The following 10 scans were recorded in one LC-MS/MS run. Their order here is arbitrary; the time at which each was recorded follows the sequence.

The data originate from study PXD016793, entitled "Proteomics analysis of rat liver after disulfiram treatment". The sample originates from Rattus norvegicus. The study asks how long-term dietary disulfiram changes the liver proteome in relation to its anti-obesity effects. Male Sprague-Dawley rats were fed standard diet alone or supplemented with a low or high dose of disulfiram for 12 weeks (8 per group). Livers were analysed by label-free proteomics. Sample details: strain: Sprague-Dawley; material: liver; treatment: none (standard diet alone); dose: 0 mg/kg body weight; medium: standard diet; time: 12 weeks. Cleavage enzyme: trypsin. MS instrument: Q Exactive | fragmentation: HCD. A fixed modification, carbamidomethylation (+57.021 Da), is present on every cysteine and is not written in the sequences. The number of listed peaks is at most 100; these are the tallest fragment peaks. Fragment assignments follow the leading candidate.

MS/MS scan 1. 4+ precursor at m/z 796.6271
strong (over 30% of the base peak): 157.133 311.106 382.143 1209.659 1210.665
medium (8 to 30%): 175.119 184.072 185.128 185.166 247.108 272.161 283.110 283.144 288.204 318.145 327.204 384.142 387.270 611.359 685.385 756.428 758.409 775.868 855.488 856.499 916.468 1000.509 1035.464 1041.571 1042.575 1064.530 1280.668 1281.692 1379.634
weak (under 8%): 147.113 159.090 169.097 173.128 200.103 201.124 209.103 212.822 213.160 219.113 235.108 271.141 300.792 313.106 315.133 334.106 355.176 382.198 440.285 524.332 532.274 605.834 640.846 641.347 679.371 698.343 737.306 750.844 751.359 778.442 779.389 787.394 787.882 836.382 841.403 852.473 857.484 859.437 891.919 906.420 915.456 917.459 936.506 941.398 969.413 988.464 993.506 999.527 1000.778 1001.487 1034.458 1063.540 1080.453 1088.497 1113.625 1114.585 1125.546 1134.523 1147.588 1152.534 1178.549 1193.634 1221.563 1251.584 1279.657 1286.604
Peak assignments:
175.119	y1
288.204	y2
387.270	y3
524.332	y4
611.359	y5
758.409	y6
859.437	y7
916.468	y8
1063.540	y9
532.274	y9++
355.176	y9+++
1178.549	y10
891.919	y15++
1286.604	y21++
185.128	b2
272.161	b3
841.403	b8
988.464	b9
1125.546	b10
1134.523	b19++
852.473	y8-CH4SO
157.133	a2
Top hit: AISPDKDNFHFEVKDDFDFGTM[Oxidation]SHVIR
Estimated probability: 99%
Next best: none close
RT (min): 104.9

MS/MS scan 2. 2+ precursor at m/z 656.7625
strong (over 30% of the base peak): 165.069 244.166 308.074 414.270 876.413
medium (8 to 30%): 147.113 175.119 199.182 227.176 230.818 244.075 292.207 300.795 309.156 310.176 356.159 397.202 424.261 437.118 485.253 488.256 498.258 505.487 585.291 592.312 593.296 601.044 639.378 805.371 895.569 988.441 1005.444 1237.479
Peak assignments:
147.113	y1
310.176	y2
498.258	y4
585.291	y5
805.371	y7
876.413	y8
1005.444	y9
308.074	b2
437.118	b3
988.441	y9-NH3
244.075	b2-CH4SO
Top hit: M[Oxidation]CEAGYSTSYK
Estimated probability: 99%
Next best: none close
RT (min): 38.8

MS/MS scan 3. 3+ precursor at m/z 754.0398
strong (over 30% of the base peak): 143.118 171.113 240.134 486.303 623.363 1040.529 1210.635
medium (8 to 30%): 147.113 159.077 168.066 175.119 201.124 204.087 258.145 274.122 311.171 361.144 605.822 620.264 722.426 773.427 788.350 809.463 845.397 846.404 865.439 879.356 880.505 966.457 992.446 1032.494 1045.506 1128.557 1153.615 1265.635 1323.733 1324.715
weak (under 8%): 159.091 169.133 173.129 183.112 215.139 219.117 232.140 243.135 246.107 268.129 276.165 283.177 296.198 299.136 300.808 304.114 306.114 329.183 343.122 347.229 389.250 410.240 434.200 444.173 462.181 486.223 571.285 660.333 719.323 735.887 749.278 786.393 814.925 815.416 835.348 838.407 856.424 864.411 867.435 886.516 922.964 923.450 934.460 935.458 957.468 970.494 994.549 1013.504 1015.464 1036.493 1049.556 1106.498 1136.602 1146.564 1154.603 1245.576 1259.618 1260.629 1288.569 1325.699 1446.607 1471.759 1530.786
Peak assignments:
175.119	y1
276.165	y2
389.250	y3
486.303	y4
623.363	y5
722.426	y6
809.463	y7
880.505	y8
1040.529	y9
1153.615	y10
1210.635	y11
605.822	y11++
1323.733	y12
735.887	y13++
814.925	y15++
865.439	y16++
922.964	y17++
1045.506	y20++
171.113	b2
258.145	b3
329.183	b4
957.468	y18-H2O++
1013.504	y20-CH4SO++
1036.493	y20-H2O++
240.134	b3-H2O
311.171	b4-H2O
143.118	a2
159.077	internal SA
215.139	internal LT
246.107	internal SAS
274.122	internal LC
304.114	internal SDT
306.114	internal GTM[Oxidation]
Top hit: AVSASDTGTM[Oxidation]LGLCASVHPLTR
Estimated probability: 99%
Next best: none close
RT (min): 93.2

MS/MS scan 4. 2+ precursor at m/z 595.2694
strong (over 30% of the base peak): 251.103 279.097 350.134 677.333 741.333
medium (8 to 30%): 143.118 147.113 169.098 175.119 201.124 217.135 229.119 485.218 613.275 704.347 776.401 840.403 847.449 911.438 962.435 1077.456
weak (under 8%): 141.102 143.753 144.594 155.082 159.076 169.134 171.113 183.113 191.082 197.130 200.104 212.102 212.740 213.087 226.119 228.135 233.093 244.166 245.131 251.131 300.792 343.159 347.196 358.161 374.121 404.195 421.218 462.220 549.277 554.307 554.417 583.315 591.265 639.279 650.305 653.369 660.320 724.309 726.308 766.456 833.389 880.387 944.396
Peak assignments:
175.119	y1
485.218	y3
613.275	y4
741.333	y5
840.403	y6
911.438	y7
279.097	b2
350.134	b3
421.218	y3-CH4SO
549.277	y4-CH4SO
677.333	y5-CH4SO
724.309	y5-NH3
776.401	y6-CH4SO
251.103	a2
143.118	internal AV-CO
171.113	internal AV
228.135	internal VQ
Top hit: DYAVQQYM[Oxidation]R
Estimated probability: 99%
Next best: none close
RT (min): 52.6

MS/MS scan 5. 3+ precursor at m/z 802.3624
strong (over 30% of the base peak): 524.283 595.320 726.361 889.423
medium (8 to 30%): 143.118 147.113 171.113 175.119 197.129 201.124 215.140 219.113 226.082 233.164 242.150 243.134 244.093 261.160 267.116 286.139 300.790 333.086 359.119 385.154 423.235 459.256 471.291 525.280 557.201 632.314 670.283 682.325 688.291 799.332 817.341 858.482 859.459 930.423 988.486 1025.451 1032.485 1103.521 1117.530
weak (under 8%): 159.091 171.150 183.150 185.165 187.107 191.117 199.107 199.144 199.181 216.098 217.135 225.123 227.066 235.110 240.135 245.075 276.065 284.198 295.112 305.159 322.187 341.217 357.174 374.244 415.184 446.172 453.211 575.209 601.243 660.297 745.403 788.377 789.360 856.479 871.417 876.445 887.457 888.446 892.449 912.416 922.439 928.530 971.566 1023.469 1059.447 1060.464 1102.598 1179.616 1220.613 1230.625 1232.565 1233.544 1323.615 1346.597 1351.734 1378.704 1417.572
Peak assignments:
175.119	y1
322.187	y2
423.235	y3
524.283	y4
595.320	y5
726.361	y6
889.423	y7
988.486	y8
1103.521	y9
1232.565	y10
1346.597	y11
243.134	b2
575.209	b5
688.291	b6
817.341	b7
930.423	b8
1417.572	b12
305.159	y2-NH3
871.417	y7-H2O
225.123	b2-H2O
385.154	b3-H2O
557.201	b5-H2O
670.283	b6-H2O
799.332	b7-H2O
912.416	b8-H2O
215.140	a2
660.297	a6
143.118	internal GL-CO
171.113	internal GL
216.098	internal EN-CO
226.082	internal EN-H2O
227.066	internal ED-H2O
244.093	internal EN
245.075	internal ED
267.116	internal YM-CO
276.065	internal CD
286.139	internal DGL
295.112	internal YM
333.086	internal CDG
357.174	internal LEN
359.119	internal NED
415.184	internal DGLE
446.172	internal LCDG
Top hit: ELCDGLELENEDVYMATTFR
Estimated probability: 99%
Next best: none close
RT (min): 131.9

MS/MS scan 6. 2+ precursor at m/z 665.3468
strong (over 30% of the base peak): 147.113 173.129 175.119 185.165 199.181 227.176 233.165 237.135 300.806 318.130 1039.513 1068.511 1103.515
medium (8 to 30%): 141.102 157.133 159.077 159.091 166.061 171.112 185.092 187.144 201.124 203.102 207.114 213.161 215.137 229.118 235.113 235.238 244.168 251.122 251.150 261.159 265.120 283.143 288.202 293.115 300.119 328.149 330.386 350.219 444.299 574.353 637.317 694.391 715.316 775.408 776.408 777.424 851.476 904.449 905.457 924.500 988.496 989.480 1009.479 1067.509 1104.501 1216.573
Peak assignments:
175.119	y1
288.202	y2
444.299	y4
694.391	y6
988.496	y8
1103.515	y9
227.176	b2
777.424	y7-CH4SO
924.500	y8-CH4SO
199.181	a2
Top hit: LIDFM[Oxidation]YSGVLR
Estimated probability: 99%
Next best: none close
RT (min): 115.1

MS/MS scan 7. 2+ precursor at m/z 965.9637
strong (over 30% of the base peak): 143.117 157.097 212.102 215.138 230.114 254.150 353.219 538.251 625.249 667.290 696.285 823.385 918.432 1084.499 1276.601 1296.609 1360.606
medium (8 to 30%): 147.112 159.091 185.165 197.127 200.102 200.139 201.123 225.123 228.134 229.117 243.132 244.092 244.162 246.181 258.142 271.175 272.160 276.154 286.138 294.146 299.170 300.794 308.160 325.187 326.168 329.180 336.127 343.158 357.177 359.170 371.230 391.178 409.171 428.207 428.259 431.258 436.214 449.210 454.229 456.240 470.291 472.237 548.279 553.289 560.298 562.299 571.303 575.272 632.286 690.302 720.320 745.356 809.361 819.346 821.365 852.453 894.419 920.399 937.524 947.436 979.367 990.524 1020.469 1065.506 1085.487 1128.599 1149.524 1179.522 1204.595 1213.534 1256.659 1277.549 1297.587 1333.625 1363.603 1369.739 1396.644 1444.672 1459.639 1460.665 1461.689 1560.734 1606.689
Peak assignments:
147.112	y1
294.146	y2
409.171	y3
625.249	y5
696.285	y6
809.361	y7
1084.499	y9
1213.534	y10
1360.606	y11
243.132	b2
472.237	b4
571.303	b5
632.286	y6-CH4SO
920.399	y8-NH3
1296.609	y11-CH4SO
225.123	b2-H2O
326.168	b3-H2O
454.229	b4-H2O
553.289	b5-H2O
215.138	a2
254.150	internal LAS-H2O
272.160	internal LAS
329.180	internal TQV
Top hit: ELTQVFEFQLASEDM[Oxidation]K
Estimated probability: 99%
Next best: none close
RT (min): 125.9

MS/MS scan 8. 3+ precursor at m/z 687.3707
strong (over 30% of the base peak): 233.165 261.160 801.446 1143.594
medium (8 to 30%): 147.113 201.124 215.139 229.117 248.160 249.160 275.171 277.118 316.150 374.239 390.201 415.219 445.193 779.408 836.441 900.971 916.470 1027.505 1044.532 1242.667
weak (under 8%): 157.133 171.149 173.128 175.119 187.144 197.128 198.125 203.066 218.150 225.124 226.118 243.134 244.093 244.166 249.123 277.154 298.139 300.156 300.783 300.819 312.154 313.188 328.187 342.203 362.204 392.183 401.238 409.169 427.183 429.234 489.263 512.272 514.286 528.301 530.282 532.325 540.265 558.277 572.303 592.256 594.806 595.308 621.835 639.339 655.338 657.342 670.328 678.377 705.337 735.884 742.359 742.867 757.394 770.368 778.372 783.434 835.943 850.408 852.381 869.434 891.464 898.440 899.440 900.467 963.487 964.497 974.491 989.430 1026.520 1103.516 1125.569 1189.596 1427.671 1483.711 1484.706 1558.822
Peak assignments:
147.113	y1
218.150	y2
275.171	y3
374.239	y4
489.263	y5
801.446	y8
916.470	y9
1044.532	y10
1143.594	y11
572.303	y11++
1242.667	y12
621.835	y12++
678.377	y13++
735.884	y14++
779.408	y15++
835.943	y16++
900.467	y17++
261.160	b2
390.201	b3
705.337	b6
201.124	y2-NH3
783.434	y8-H2O
899.440	y9-NH3
1026.520	y10-H2O
1027.505	y10-NH3
891.464	y17-H2O++
233.165	a2
362.204	a3
203.066	internal SD
215.139	internal EI-CO
225.124	internal EI-H2O
229.117	internal DI
243.134	internal EI
244.093	internal QD
249.123	internal FE-CO
277.118	internal FE
298.139	internal ISD-H2O
313.188	internal PSK
316.150	internal ISD
328.187	internal DIV
415.219	internal SDIV
429.234	internal ISDI
445.193	internal EISD
836.441	y16++ M+1
900.971	y17++ M+1
Top hit: LFEISDIVVQDPSKDVGAK
Estimated probability: 99%
Next best: none close
RT (min): 119.7

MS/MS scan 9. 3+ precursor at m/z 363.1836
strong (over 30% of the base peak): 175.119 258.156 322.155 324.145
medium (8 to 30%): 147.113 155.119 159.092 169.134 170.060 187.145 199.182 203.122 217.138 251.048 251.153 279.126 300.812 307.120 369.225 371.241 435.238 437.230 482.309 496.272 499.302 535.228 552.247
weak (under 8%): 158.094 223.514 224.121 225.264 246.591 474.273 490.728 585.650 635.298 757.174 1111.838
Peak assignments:
175.119	y1
322.155	y2
435.238	y3
324.145	b2
437.230	b3
158.094	y1-NH3
258.156	y2-CH4SO
371.241	y3-CH4SO
635.298	b5-H2O
159.092	imm(W)
Top hit: WHIDTIM[Oxidation]R
Estimated probability: 99%
Next best: none close
RT (min): 66.3

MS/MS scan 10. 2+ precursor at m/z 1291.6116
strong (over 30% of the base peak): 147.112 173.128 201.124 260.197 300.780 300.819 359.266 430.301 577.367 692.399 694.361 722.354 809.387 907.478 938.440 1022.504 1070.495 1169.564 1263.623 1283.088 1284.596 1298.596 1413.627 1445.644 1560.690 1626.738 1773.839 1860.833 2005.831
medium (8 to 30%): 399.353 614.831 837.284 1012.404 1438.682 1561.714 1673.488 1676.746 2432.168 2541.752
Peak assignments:
147.112	y1
260.197	y2
359.266	y3
430.301	y4
577.367	y5
692.399	y6
907.478	y8
1022.504	y9
1284.596	y11
1413.627	y12
1626.738	y14
1773.839	y15
1860.833	y16
201.124	b2
722.354	b7
809.387	b8
1070.495	b10
1169.564	b11
1298.596	b12
1560.690	b14
2005.831	b18
938.440	b9-H2O
173.128	a2
694.361	a7
1283.088	precursor-NH3++
Top hit: SIVNNGHSFNVEFDDSQDFAVLK
Estimated probability: 99%
Next best: none close
RT (min): 121.1